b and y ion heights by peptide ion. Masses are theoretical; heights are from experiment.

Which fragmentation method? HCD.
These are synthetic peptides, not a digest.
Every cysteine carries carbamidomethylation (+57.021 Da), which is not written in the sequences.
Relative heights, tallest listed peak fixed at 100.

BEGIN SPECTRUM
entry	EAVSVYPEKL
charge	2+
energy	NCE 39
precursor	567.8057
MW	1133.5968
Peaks
132.102=4 "y1"
201.087=51 "b2"
260.197=69 "y2"
300.155=5 "b3"
387.187=3 "b4"
389.239=11 "y3"
486.292=100 "y4"
649.356=42 "y5"
748.424=3 "y6"
835.456=16 "y7"
934.524=3 "y8"
END SPECTRUM

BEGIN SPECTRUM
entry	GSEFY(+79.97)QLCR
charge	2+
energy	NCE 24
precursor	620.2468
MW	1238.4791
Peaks
145.061=16 "b2"
175.119=30 "y1"
274.103=27 "b3"
335.150=60 "y2"
410.165=3 "y5²⁺"
421.172=13 "b4"
448.234=33 "y3"
483.699=69 "y6²⁺"
548.220=36 "y7²⁺"
576.292=48 "y4"
591.736=17 "y8²⁺"
664.201=9 "b5"
792.260=4 "b6"
819.322=100 "y5"
905.344=10 "b7"
966.390=90 "y6"
1065.375=4 "b8"
1095.433=7 "y7"
END SPECTRUM

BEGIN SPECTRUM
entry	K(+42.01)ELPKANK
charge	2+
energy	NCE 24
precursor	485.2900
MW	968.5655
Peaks
147.113=37 "y1"
261.156=17 "y2"
300.155=100 "b2"
332.193=20 "y3"
413.239=64 "b3"
557.341=99 "y5"
670.425=100 "y6"
709.424=7 "b6"
799.467=23 "y7"
823.467=27 "b7"
END SPECTRUM

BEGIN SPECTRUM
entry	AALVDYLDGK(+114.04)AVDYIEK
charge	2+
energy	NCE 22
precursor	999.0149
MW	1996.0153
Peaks
256.166=51 "b3"
276.155=47 "y2"
355.234=28 "b4"
389.239=27 "y3"
470.261=24 "b5"
552.303=45 "y4"
633.324=60 "b6"
667.330=56 "y5"
746.408=39 "b7"
766.398=22 "y6"
821.902=47 "y13²⁺"
837.435=68 "y7"
861.435=70 "b8"
871.436=67 "y14²⁺"
927.978=45 "y15²⁺"
1136.595=95 "y9"
1160.595=53 "b10"
1231.632=20 "b11"
1251.622=100 "y10"
1330.700=51 "b12"
1364.706=55 "y11"
1445.727=34 "b13"
1527.769=31 "y12"
1642.796=53 "y13"
END SPECTRUM